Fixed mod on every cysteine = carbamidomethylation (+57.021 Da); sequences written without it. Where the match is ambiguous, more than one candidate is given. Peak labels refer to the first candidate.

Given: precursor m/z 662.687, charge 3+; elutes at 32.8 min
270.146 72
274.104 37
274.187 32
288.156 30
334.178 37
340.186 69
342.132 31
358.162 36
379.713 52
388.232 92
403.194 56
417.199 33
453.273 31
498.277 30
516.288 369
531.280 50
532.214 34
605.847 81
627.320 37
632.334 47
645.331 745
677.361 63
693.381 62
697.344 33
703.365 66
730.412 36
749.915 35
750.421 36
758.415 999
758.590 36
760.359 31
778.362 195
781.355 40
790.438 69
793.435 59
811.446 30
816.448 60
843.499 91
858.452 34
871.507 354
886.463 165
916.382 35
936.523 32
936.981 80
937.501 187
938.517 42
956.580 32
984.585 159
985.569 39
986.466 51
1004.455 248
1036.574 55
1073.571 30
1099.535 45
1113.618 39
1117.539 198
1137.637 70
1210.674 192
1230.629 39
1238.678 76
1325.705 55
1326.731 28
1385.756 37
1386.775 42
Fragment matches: 677.36 [y7], 693.38 [y13²⁺], 749.92 [y14²⁺], 750.42 [y14²⁺ M+1], 790.44 [y8], 793.44 [y15²⁺], 886.46 [y17²⁺], 936.98 [y18²⁺], 937.50 [y9], 1036.57 [y10], 1137.64 [y11], 1238.68 [y12], 1385.76 [y13]
Assignment: LTGESLFTTVFLNKSGSGK [99%]
Elemental formula: C89H144N22O29
Calculated monoisotopic mass: 1985.0470 Da
Cleavages seen: 11 of 18
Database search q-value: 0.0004
Source protein: TIGR00266 family protein (HNV28_21190, A0A7Y4IL45)
Location: 71-89
Organism: Myxococcus xanthus
Observed mass: 1985.039 Da
Cleavage: one end was not made by the enzyme
Order not shown by the fragments: G3-E4, N13-K19

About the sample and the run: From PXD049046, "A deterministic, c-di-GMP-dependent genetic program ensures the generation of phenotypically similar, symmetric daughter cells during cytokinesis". Sample species: Myxococcus xanthus. Sample details: material: cells; treatment: biotin 100 µM and cephalexin 35 µg/ml; time: 4 h; medium: 1% CTT liquid medium; extract: streptavidin enrichment of biotinylated proteins, on-bead tryptic digest. The peptides come from proteins digested with trypsin. Spectra were acquired by HCD fragmentation; the instrument was Orbitrap Exploris 480.